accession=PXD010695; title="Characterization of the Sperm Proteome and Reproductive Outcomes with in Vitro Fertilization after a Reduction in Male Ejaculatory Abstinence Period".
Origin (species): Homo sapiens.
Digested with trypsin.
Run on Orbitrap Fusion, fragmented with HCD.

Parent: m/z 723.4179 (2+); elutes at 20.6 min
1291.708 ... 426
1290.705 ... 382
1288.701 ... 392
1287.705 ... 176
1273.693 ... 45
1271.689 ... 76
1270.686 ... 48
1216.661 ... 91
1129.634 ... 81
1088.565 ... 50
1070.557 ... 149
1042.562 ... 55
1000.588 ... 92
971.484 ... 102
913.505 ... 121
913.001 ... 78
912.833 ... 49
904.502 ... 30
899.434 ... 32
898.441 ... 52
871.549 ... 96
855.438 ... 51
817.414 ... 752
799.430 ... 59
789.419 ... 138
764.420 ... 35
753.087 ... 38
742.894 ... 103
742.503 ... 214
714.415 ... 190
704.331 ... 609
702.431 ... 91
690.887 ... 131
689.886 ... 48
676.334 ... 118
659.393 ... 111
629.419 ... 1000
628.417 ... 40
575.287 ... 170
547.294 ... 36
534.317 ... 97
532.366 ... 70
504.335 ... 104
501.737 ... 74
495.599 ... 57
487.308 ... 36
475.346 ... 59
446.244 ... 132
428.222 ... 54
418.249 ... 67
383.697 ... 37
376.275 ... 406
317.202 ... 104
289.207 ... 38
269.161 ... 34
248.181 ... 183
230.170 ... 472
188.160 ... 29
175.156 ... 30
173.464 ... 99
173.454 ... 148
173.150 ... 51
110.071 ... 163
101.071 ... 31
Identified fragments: 376.275: y1, 475.346: y2, 532.366: y3, 629.419: y4, 742.503: y5, 871.549: y6, 1000.588: y7, 1129.634: y8, 317.202: b1, 446.244: b2, 575.287: b3, 704.331: b4, 817.414: b5, 971.484: b7, 1070.557: b8, 289.207: a1, 418.249: a2, 547.294: a3, 676.334: a4, 789.419: a5, 1042.562: a8, 714.415: precursor-18(2+), 230.170: whole tag
Leading candidate: [TMT6plex]-SEEELPGVK[TMT6plex] 99%
Modified residues: a TMT 6/10/11-plex tag on the N-terminus and a TMT 6/10/11-plex tag on K9
Formula: C58[13C]8H110N12[15N]2O21
Error: +2.3 ppm
Intensity explained: 56%
Bond coverage: 8 of 8
From protein: Dynein axonemal heavy chain 10 (DNAH10, Q8IVF4)
Protein's organism: Homo sapiens
Neutral mass: 1444.821 Da
Order not fixed by the main ion series: none